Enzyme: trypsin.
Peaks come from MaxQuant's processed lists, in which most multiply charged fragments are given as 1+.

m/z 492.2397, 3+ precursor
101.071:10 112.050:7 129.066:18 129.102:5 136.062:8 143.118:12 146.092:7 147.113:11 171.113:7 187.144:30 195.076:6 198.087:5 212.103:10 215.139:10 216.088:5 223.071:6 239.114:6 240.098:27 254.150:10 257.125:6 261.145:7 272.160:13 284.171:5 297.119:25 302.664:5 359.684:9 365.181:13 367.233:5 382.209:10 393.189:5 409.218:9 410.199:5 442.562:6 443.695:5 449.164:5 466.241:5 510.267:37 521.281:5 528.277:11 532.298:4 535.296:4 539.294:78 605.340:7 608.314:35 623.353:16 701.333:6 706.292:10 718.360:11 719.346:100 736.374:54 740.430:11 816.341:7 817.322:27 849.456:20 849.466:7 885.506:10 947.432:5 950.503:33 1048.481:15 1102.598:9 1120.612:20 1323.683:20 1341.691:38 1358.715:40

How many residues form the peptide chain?
The peptide is 13 residues long.

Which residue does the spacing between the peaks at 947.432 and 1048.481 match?
The gap equals 101.049 and corresponds to threonine (T), which has a residue mass of 101.048.

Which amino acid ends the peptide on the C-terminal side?
Lysine, written K.

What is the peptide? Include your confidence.
QQGLTIQS[Phospho]PGTHK (prob. 90%) / QQGLTIQSPGT[Phospho]HK (prob. 5%)

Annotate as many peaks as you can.
101.071 (a1) | 129.102 (y1-H2O) | 143.118 (GL-CO internal) | 147.113 (y1) | 171.113 (GL internal) | 187.144 (LT-CO internal) | 215.139 (LT internal) | 239.114 (b2-H2O) | 240.098 (b2-NH3) | 254.150 (GLT-H2O internal) | 257.125 (b2) | 261.145 (y5-H2O^2+) | 272.160 (GLT internal) | 284.171 (y2) | 297.119 (b3-NH3) | 393.189 (PGTH internal) | 409.218 (b4-H2O) | 410.199 (b4-NH3) | 510.267 (b5-H2O) | 521.281 (y5-H2O) | 528.277 (b5) | 532.298 (y10-H3PO4^2+) | 539.294 (y5) | 608.314 (y6-H3PO4) | 623.353 (b6-H2O) | 706.292 (y6) | 736.374 (y7-H3PO4) | 816.341 (y7-H2O) | 817.322 (y7-NH3) | 849.456 (y8-H3PO4) | 947.432 (y8) | 950.503 (y9-H3PO4) | 1048.481 (y9) | 1120.612 (y11-H3PO4)